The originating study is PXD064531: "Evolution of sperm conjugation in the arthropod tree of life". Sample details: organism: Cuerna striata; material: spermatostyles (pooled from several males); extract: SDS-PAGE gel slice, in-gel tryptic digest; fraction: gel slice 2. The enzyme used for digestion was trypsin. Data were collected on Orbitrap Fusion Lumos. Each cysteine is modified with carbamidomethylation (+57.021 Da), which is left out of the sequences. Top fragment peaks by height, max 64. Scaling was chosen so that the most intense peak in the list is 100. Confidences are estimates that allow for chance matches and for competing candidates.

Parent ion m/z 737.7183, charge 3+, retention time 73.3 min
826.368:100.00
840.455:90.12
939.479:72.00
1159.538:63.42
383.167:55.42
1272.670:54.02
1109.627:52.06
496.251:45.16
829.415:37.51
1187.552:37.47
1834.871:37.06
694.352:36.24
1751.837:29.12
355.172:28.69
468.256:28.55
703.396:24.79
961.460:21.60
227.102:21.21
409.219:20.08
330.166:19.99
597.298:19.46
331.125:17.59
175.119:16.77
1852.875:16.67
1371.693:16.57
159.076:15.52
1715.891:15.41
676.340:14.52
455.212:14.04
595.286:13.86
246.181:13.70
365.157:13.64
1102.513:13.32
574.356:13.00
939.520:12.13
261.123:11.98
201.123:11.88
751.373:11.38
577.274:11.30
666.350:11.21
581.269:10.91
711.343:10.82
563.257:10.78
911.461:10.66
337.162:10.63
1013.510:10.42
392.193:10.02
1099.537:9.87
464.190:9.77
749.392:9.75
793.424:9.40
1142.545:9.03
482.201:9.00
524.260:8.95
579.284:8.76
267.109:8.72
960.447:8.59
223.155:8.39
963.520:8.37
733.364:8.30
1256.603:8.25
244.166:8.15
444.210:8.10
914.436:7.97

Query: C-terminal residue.
Lysine, K.

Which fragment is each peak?
y(2) +VK (246.18), y(5) +NTL (574.36), y(6) +E (703.40), y(7) +H (840.46), y(8) +V (939.52), y(10) +GI (1109.63), y(16) (1715.89), b(2) +TG (159.08), b(4) +SH (383.17), b(5) +I (496.25), b(6) +T (597.30), b(8) +GG (711.34), b(9) +D (826.37), b(11) +IY (1102.51), b(12) +G (1159.54), b(14) +IV (1371.69), b(17) +HEN (1751.84), b(18) +T (1852.88), b(4)-H2O (365.16), b(6)-H2O (579.28), b(18)-H2O (1834.87), a(4) (355.17), a(5) (468.26), internal-HE (267.11), internal-TGGD (331.13), internal-HITG (409.22), internal-HENT (482.20)

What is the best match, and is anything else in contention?
TGSHITGGDIYGIVHENTLVK [99%]

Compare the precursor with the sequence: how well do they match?
The calculated m/z equals 737.7183; accordingly, the error equals 0.0 ppm.